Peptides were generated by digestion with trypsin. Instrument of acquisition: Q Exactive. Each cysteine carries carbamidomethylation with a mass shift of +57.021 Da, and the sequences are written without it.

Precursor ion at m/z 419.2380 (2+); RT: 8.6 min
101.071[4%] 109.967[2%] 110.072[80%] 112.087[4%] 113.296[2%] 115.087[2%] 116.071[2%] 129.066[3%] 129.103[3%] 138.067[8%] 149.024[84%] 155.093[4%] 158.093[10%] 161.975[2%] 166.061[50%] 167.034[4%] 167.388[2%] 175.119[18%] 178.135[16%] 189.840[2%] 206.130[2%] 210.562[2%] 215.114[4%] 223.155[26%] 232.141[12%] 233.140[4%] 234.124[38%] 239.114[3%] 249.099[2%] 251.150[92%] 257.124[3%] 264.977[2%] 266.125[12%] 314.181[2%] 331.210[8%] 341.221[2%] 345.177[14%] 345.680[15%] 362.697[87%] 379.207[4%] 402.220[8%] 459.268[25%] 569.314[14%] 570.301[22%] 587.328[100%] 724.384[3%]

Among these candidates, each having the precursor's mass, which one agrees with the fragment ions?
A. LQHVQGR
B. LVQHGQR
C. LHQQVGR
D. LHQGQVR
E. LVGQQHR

C fits best. Compare the matched b and y ions: 6 for A, 4 for B, 9 for C, 7 for D and 3 for E.

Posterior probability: 99%
Marked peaks: 587.328 y5, 251.150 b2, 362.697 y6²⁺, 110.072 immonium H, 223.155 a2, 459.268 y4, 570.301 y5-NH3, 175.119 y1, 266.125 int HQ, 232.141 y2, 158.093 y1-NH3, 331.210 y3, 215.114 y2-NH3, 101.071 immonium Q, 233.140 b2-H2O, 379.207 b3, 112.087 immonium R-NH3, 257.124 int QQ, 724.384 y6, 314.181 y3-NH3